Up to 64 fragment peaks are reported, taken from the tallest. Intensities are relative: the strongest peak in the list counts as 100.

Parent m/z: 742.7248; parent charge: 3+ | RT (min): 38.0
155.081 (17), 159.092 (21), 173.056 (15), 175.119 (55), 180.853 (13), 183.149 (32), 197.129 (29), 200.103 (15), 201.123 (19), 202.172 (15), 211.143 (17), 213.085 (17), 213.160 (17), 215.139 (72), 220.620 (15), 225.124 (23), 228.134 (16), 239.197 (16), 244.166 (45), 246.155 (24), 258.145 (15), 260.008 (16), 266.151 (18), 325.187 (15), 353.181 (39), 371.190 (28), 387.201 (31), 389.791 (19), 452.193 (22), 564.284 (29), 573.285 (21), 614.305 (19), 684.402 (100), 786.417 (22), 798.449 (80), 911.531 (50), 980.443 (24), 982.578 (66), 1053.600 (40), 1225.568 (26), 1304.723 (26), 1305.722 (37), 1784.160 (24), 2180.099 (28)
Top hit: ELQALTHEGGHAALNPIEVAR (90%)
Modifications: none
Molecular formula: C96H156N30O31
Theoretical neutral mass: 2225.1553 Da
Matched intensity: 57%
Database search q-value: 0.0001
Organism: Madurella mycetomatis
Peak annotations:
y1: 175.119
internal PI-CO: 183.149
internal QA: 200.103
internal PI: 211.143
a2: 215.139
b2-H2O: 225.124
internal LN: 228.134
y2: 246.155
internal LNP: 325.187
b3-H2O: 353.181
b3: 371.190
y6: 684.402
y7: 798.449
y8: 911.531
y9: 982.578
y10: 1053.600
y13: 1304.723
y13 iso1: 1305.722

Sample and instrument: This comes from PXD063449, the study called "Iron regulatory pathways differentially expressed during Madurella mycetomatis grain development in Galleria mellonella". Source species: Madurella mycetomatis. Sample details: strain: MM55; material: mycelia; treatment: iron limitation; time: 7 days; medium: iron-deplete yeast nitrogen base with glucose and glutamine, pH 6.5; extract: SDS lysate, FASP tryptic digest. The peptides come from proteins digested with trypsin. Acquisition: HCD on Q Exactive.